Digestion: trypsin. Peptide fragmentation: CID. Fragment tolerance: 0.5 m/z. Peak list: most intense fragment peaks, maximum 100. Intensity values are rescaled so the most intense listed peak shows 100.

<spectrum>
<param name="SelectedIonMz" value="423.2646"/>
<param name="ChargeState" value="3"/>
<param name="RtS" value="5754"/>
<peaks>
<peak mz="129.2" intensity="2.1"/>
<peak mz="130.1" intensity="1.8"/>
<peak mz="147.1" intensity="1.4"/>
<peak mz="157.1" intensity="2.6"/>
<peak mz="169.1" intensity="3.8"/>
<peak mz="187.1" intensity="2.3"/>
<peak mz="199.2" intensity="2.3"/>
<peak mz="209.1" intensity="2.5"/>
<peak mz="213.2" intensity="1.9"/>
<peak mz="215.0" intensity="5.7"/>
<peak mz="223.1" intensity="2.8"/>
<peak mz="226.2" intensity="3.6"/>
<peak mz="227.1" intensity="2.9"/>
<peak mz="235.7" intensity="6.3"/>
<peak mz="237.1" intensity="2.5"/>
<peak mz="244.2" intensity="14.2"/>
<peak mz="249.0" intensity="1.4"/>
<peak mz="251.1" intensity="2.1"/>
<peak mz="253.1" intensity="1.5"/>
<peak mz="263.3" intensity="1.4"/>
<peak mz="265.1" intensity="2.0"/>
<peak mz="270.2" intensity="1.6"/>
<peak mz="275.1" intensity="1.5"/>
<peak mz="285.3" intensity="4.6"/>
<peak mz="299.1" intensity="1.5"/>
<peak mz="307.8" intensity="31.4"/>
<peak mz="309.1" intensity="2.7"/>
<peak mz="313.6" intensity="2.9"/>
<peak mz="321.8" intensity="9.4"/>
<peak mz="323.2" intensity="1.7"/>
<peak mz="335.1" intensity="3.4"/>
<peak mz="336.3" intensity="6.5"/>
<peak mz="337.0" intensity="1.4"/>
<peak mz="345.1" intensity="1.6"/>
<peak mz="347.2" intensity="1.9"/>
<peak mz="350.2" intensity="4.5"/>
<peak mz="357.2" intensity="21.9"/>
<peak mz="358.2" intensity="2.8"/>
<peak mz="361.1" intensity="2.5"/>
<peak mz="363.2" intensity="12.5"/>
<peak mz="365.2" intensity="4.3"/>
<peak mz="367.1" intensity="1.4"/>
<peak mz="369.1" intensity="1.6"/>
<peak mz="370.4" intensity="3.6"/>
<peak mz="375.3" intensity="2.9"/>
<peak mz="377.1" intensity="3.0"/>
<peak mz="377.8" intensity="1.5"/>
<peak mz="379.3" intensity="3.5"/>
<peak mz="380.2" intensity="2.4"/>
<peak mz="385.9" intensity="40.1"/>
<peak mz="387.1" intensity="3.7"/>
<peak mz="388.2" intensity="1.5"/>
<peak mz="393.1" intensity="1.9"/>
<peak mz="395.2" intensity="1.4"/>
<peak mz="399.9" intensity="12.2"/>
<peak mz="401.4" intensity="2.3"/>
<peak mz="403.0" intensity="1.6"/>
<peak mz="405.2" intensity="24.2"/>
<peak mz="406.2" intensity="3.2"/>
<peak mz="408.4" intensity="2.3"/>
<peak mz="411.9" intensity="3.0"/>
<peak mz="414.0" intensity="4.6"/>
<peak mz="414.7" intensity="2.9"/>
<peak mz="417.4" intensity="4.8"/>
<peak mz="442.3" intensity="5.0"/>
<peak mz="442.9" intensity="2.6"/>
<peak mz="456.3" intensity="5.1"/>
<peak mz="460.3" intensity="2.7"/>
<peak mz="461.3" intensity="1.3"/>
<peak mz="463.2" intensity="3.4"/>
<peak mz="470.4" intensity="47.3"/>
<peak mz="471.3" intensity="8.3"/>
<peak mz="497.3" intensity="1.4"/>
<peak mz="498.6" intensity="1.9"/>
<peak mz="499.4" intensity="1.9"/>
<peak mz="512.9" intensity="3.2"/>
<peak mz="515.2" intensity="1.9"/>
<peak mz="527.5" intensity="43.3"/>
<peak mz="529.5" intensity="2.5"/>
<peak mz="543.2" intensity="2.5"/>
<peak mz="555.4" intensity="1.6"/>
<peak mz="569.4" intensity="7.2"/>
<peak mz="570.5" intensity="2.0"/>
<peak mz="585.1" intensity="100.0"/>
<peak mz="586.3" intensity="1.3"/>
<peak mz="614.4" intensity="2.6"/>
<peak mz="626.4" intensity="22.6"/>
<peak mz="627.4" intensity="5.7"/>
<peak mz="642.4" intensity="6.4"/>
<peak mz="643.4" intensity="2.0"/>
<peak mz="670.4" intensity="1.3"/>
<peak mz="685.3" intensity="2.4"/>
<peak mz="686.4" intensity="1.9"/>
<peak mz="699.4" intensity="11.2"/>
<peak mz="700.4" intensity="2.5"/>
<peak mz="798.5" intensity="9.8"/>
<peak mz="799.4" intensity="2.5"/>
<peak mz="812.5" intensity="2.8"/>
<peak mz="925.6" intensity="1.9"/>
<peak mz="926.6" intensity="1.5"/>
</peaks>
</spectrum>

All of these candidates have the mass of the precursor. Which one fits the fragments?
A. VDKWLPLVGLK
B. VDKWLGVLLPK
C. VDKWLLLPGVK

B
Per candidate, the matched b and y ions number 14 for A, 25 for B and 16 for C.

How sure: 0.99
Fragment ions: {"y1-H2O": 129.2, "b2": 215.0, "y2-H2O": 226.2, "y2": 244.2, "y5++": 285.3, "b5++": 321.8, "b6++": 350.2, "y3": 357.2, "y3 isotope": 358.2, "y7++": 370.4, "b7++": 399.9, "b8++": 456.3, "y4": 470.4, "y4 isotope": 471.3, "b9++": 512.9, "y9++": 527.5, "y5": 569.4, "y5 isotope": 570.5, "y10++": 585.1, "y6": 626.4, "y6 isotope": 627.4, "b5": 642.4, "b5 isotope": 643.4, "b6": 699.4, "b6 isotope": 700.4, "b7": 798.5, "b7 isotope": 799.4}